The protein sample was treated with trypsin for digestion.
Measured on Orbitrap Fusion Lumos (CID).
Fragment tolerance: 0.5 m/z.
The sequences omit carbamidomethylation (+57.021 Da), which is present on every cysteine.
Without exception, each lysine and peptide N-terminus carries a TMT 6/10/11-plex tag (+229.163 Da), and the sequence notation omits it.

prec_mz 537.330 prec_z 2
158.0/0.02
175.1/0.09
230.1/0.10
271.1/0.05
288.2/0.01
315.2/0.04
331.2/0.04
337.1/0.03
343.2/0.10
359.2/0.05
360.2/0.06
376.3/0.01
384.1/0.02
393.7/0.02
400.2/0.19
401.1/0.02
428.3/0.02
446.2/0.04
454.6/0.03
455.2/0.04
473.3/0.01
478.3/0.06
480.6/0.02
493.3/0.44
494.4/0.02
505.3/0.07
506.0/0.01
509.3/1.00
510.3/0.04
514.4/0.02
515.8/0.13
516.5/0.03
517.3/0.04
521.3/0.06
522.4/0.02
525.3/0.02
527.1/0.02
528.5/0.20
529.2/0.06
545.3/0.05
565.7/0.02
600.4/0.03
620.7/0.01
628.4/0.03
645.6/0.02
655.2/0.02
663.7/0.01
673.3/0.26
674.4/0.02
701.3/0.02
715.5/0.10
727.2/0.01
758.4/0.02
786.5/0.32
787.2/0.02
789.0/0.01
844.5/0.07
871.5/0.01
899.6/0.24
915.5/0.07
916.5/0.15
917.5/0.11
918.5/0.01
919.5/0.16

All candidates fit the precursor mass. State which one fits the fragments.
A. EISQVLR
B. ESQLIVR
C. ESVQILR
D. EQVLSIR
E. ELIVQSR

C fits best. b and y ions with a match: 7 for A, 7 for B, 13 for C, 6 for D and 4 for E.

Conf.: 0.99
Fragment ions: 175.1 = y(1) | 271.1 = y(2)-NH3 | 331.2 = a(1) | 359.2 = b(1) | 446.2 = b(2) | 517.3 = a(3) | 528.5 = precursor-H2O^2 | 545.3 = b(3) | 628.4 = y(5) | 673.3 = b(4) | 674.4 = b(4) iso1 | 715.5 = y(6) | 786.5 = b(5) | 899.6 = b(6)